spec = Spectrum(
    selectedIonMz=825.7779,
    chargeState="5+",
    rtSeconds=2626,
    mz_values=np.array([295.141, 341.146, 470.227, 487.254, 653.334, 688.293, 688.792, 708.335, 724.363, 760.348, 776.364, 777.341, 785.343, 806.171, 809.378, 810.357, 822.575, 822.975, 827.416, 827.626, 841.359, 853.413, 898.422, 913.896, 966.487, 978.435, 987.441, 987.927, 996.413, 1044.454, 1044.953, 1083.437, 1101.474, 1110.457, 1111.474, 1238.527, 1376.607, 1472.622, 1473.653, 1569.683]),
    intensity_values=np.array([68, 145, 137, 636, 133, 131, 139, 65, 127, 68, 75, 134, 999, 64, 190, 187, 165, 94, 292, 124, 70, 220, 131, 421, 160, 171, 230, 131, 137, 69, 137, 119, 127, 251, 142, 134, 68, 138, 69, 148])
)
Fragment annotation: y_4 487.254, y_6 810.357, y_8 996.413, y_9 1110.457, y_10 1238.527, y_11^2 688.293, y_12 1472.622, y_13 1569.683, y_13^2 785.343, y_16^2 913.896, y_17^2 987.441, y_18^2 1044.454, y_19^2 1101.474, y_20^3 777.341, b_8 809.378, b_16^2 898.422, y_4-NH3 470.227, y_14-NH3^2 841.359, y_17-H2O^2 978.435, b_3-H2O 295.141, b_12-H2O^2 653.334, internal-PNE 341.146, y_11^2 M+1 688.792, y_18^2 M+1 1044.953
Proposed sequence: TPNGPNIDKKEEDLEDKNNFGAEPPHQNGEC[+57.0215]YPNEK
Est. probability: 0.90
Elemental formula: C174H262N50O65S
Intensity explained: 72%
Observed mass: 4123.853 Da

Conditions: Organism: Homo sapiens. The study compares the global phosphoproteomes of two patient-matched colon cancer cell lines, SW480 (primary tumour) and SW620 (lymph node metastasis), to find constitutive signalling changes linked to metastasis. Three replicate samples (A, B, C) were fractionated and enriched for phosphopeptides by IMAC or TiO2, with non-enriched peptide runs also acquired. Recorded for this sample: material: cultured colon cancer cells; method: Q Exactive LC-MS/MS. The proteins were cleaved with trypsin. Precursor fragmentation: HCD.